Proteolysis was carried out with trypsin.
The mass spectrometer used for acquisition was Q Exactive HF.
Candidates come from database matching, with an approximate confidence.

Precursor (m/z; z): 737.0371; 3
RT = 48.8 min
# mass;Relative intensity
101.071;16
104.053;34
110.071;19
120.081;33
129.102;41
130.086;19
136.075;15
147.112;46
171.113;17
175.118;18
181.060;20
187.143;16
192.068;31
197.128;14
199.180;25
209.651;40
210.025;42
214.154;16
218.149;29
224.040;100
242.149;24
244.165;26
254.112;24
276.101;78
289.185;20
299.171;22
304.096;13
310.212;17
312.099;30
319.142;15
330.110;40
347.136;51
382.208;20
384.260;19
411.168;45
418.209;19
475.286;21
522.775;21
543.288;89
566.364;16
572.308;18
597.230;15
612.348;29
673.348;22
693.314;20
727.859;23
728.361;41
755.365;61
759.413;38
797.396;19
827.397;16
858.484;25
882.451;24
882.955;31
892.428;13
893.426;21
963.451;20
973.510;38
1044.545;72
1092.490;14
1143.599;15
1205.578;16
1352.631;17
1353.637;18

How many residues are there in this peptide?
Number of residues: 22.

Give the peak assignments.
147.11: y1
218.15: y2
543.29: y5
755.37: y7
892.43: y8
963.45: y9
1092.49: y10
1205.58: y11
797.40: y15²⁺
276.10: b3
347.14: b4
882.45: b18²⁺
129.10: y1-H2O
130.09: y1-NH3
382.21: b5-CH4SO
101.07: a2
319.14: a4
242.15: GLA internal
299.17: GLAG internal
104.05: imm(M)
110.07: imm(H)
120.08: imm(F)
882.96: b18²⁺ isotope

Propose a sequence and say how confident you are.
AGM[Oxidation]AVGLAGLFLEAHPDPNNAK (very high)